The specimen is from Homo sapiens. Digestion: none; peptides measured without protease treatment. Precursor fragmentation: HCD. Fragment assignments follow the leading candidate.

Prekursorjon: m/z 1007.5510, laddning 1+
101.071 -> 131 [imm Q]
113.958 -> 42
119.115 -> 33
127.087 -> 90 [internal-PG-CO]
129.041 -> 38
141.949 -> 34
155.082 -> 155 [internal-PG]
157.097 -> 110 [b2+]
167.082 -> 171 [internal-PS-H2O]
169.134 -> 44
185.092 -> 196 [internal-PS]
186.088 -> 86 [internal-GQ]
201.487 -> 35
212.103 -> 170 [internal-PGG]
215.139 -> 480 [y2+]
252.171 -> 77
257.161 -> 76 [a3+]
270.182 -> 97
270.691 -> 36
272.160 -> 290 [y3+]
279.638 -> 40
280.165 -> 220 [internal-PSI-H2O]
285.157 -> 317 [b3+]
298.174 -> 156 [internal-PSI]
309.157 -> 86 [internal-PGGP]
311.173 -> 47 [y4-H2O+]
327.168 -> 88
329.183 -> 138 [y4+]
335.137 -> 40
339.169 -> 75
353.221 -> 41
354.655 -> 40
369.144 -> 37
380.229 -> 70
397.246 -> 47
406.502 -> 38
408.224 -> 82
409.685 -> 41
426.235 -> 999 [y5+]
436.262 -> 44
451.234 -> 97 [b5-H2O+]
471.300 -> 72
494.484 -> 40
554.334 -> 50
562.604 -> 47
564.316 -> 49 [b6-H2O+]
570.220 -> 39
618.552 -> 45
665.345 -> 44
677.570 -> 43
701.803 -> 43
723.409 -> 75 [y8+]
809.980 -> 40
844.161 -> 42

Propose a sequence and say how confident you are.
- VGQPSIPGGPV, very high, 99%